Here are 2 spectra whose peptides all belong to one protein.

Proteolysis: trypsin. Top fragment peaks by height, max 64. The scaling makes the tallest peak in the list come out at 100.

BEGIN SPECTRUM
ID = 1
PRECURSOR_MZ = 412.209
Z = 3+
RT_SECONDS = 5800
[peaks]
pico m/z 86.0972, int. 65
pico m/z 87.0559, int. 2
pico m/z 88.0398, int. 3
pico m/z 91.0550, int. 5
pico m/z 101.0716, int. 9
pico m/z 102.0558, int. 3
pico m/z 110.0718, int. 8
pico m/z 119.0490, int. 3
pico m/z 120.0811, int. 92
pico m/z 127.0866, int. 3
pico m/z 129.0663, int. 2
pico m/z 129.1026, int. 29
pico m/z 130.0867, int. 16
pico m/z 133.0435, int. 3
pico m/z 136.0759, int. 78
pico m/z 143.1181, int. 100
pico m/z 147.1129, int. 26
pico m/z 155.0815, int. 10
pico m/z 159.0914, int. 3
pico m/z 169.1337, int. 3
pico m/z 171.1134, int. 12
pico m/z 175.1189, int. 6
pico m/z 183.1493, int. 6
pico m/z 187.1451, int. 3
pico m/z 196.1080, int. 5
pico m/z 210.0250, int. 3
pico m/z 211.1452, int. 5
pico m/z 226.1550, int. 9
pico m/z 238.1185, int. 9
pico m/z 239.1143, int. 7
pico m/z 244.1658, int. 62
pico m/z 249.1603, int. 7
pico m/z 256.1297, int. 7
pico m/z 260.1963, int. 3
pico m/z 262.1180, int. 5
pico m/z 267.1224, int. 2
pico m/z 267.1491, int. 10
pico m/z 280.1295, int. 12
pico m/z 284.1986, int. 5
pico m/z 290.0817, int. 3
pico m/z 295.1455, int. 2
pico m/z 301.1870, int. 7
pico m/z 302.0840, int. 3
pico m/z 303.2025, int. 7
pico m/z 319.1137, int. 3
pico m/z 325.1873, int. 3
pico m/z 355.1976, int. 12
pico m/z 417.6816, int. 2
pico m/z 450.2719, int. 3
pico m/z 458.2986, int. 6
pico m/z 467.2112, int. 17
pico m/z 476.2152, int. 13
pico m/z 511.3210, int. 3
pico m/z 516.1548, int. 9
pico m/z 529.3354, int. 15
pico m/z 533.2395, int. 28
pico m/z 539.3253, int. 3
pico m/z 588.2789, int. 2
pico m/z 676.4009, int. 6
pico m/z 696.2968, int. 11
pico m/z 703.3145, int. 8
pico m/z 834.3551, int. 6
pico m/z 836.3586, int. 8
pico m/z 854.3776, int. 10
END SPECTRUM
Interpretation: GILPGTYC(+57.02)EPK (prob. 99%)
Labelled peaks: [(147.1129, "y1"), (244.1658, "y2"), (533.2395, "y4"), (267.1224, "y4^2"), (696.2968, "y5"), (854.3776, "y7"), (476.2152, "y8^2"), (171.1134, "b2"), (284.1986, "b3"), (539.3253, "b6"), (129.1026, "y1-18"), (130.0867, "y1-17"), (226.1550, "y2-18"), (355.1976, "y3-18"), (836.3586, "y7-18"), (467.2112, "y8-18^2"), (143.1181, "a2"), (511.3210, "a6"), (127.0866, "internal PG-28"), (155.0815, "internal PG"), (183.1493, "internal LP-28"), (211.1452, "internal LP"), (238.1185, "internal PGT-18"), (256.1297, "internal PGT"), (290.0817, "internal C(+57.02)E"), (86.0972, "immonium L/I"), (102.0558, "immonium E"), (133.0435, "immonium C(cam)"), (136.0759, "immonium Y")]

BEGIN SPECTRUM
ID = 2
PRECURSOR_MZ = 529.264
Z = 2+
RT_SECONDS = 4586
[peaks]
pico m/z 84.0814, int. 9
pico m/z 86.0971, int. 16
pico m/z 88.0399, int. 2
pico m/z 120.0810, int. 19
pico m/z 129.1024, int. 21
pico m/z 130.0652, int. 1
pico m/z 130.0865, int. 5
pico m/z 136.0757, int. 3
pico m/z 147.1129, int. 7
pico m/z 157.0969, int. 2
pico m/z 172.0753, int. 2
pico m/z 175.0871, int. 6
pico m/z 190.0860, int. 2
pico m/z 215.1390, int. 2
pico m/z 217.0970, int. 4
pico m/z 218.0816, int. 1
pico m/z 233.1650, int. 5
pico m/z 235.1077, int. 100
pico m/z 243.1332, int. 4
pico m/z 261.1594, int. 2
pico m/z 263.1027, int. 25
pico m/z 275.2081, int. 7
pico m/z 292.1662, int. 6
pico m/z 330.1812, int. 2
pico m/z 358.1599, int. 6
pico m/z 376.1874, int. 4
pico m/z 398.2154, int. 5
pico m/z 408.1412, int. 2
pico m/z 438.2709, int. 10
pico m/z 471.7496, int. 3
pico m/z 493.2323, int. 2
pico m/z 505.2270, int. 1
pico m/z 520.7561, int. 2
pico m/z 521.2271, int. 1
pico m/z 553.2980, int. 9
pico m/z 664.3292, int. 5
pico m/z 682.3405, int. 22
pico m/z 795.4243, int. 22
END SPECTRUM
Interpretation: DFLEDYKK (prob. 99%)
Labelled peaks: [(147.1129, "y1"), (275.2081, "y2"), (438.2709, "y3"), (553.2980, "y4"), (682.3405, "y5"), (795.4243, "y6"), (398.2154, "y6^2"), (471.7496, "y7^2"), (263.1027, "b2"), (376.1874, "b3"), (505.2270, "b4"), (129.1024, "y1-18"), (130.0865, "y1-17"), (664.3292, "y5-18"), (88.0399, "a1"), (235.1077, "a2"), (215.1390, "internal LE-28"), (233.1650, "internal FL-28"), (243.1332, "internal LE"), (261.1594, "internal FL"), (292.1662, "internal YK"), (358.1599, "internal LED"), (408.1412, "internal EDY"), (521.2271, "internal LEDY"), (84.0814, "immonium K-17"), (86.0971, "immonium L/I"), (120.0810, "immonium F"), (136.0757, "immonium Y")]

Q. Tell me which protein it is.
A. Aconitate hydratase B (acnB, P56418, Helicobacter pylori).

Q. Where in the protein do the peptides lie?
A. DFLEDYKK (3-10), GILPGTYCEPK (388-398).

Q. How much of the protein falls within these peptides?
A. They cover 19 of 852 residues (2%).